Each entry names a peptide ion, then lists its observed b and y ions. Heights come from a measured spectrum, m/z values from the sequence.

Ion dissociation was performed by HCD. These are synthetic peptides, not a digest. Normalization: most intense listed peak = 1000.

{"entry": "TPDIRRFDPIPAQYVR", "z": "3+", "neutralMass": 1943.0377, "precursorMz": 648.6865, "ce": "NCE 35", "msms": [[175.119,96,"y1"],[199.108,14,"b2"],[274.187,7,"y2"],[314.135,11,"b3"],[367.203,43,"y6(2+)"],[370.214,15,"b6(2+)"],[437.251,11,"y3"],[443.748,35,"b7(2+)"],[501.262,1000,"b8(2+)"],[549.788,12,"b9(2+)"],[565.309,17,"y4"],[583.320,6,"b5"],[606.330,26,"b10(2+)"],[636.346,23,"y5"],[690.375,12,"b12(2+)"],[733.399,198,"y6"],[754.404,31,"b13(2+)"],[835.936,14,"b14(2+)"],[846.483,5,"y7"],[886.489,5,"b7"],[943.536,666,"y8"],[1001.516,5,"b8"]]}

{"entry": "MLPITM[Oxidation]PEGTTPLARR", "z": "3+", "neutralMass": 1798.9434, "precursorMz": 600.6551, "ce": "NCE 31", "msms": [[175.119,308,"y1"],[245.132,196,"b2"],[306.701,47,"y5(2+)"],[357.224,24,"y6(2+)"],[436.259,103,"y8(2+)"],[500.780,23,"y9(2+)"],[549.307,621,"y10(2+)"],[612.394,182,"y5"],[622.824,164,"y11(2+)"],[673.348,859,"y12(2+)"],[729.890,184,"y13(2+)"],[778.417,1000,"y14(2+)"],[834.959,50,"y15(2+)"],[1097.606,46,"y10"]]}

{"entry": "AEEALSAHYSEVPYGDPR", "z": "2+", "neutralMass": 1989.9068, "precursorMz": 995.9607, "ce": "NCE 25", "msms": [[201.087,9,"b2"],[272.172,1000,"y2"],[401.167,33,"b4"],[601.283,11,"b6"],[660.304,12,"y11(2+)"],[704.336,190,"y6"],[739.339,36,"y13(2+)"],[795.881,44,"y14(2+)"],[803.405,48,"y7"],[809.379,69,"b8"],[831.400,54,"y15(2+)"],[895.921,49,"y16(2+)"],[932.447,13,"y8"],[972.442,86,"b9"],[1019.479,72,"y9"],[1182.543,84,"y10"],[1188.517,63,"b11"],[1287.585,233,"b12"],[1319.601,106,"y11"],[1390.639,42,"y12"],[1477.671,58,"y13"],[1719.750,551,"b16"]]}

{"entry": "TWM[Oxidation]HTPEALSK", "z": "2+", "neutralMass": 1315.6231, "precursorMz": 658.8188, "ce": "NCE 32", "msms": [[147.113,334,"y1"],[234.145,718,"y2"],[288.134,467,"b2"],[347.229,153,"y3"],[418.266,220,"y4"],[435.170,153,"b3"],[441.738,111,"y8(2+)"],[450.189,27,"b7(2+)"],[485.708,95,"b8(2+)"],[515.255,366,"y9(2+)"],[542.250,18,"b9(2+)"],[547.309,46,"y5"],[608.295,169,"y10(2+)"],[644.361,1000,"y6"],[673.276,400,"b5"],[745.409,508,"y7"],[882.468,528,"y8"],[899.372,73,"b7"],[970.409,179,"b8"],[1029.503,192,"y9"],[1083.493,105,"b9"],[1170.525,34,"b10"]]}

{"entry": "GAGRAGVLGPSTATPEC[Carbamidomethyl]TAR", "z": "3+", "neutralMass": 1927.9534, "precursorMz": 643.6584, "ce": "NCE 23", "msms": [[175.119,24,"y1"],[246.156,11,"y2"],[367.169,417,"y6(2+)"],[370.214,49,"b9(2+)"],[417.692,172,"y7(2+)"],[418.741,70,"b10(2+)"],[462.257,57,"b11(2+)"],[470.247,14,"b6"],[507.234,30,"y4"],[512.780,117,"b12(2+)"],[548.299,242,"b13(2+)"],[569.315,95,"b7"],[595.777,167,"y11(2+)"],[598.823,495,"b14(2+)"],[624.288,107,"y12(2+)"],[647.349,14,"b15(2+)"],[680.830,23,"y13(2+)"],[682.399,226,"b8"],[733.330,1000,"y6"],[739.421,252,"b9"],[834.377,448,"y7"],[905.415,168,"y8"],[923.506,49,"b11"],[1006.462,60,"y9"],[1024.553,32,"b12"],[1093.494,34,"y10"],[1095.591,46,"b13"],[1196.638,64,"b14"]]}